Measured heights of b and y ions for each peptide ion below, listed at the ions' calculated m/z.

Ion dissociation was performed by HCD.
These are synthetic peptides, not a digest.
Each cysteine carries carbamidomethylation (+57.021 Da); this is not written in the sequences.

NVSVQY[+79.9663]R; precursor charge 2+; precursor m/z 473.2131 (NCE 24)
175.119 / 1 y1
214.119 / 22 b2
301.151 / 2 b3
366.657 / 1 y5 2+
416.192 / 4 y6 2+
418.149 / 3 y2
546.207 / 11 y3
645.276 / 12 y4
732.308 / 100 y5
831.376 / 1 y6

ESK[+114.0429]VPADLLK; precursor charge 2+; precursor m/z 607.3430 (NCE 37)
147.113 / 15 y1
217.082 / 1 b2
260.197 / 10 y2
328.703 / 1 y6 2+
373.281 / 9 y3
459.220 / 8 b3
488.308 / 8 y4
558.288 / 1 b4
559.345 / 6 y5
656.398 / 100 y6
755.466 / 21 y7
997.604 / 1 y8

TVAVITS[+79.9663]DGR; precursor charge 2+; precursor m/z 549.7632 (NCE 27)
175.119 / 17 y1
201.123 / 86 b2
232.140 / 10 y2
272.160 / 67 b3
347.167 / 6 y3
364.652 / 12 y6 2+
371.229 / 27 b4
414.187 / 4 y7 2+
449.705 / 6 y8 2+
514.166 / 5 y4
615.213 / 21 y5
728.297 / 62 y6
827.366 / 40 y7
898.403 / 100 y8

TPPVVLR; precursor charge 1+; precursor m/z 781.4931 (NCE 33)
175.119 / 100 y1
199.108 / 30 b2
296.160 / 34 b3
395.229 / 72 b4
494.297 / 36 b5
583.393 / 29 y5
607.381 / 50 b6
680.445 / 35 y6

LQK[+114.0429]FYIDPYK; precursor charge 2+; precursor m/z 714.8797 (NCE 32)
147.113 / 20 y1
242.150 / 24 b2
310.176 / 13 y2
407.229 / 100 y3
484.288 / 26 b3
522.256 / 24 y4
594.308 / 6 y8 2+
631.356 / 6 b4
635.340 / 13 y5
658.338 / 5 y9 2+
794.420 / 6 b5
798.403 / 37 y6
945.472 / 57 y7
1022.531 / 5 b7
1187.609 / 53 y8
1315.668 / 4 y9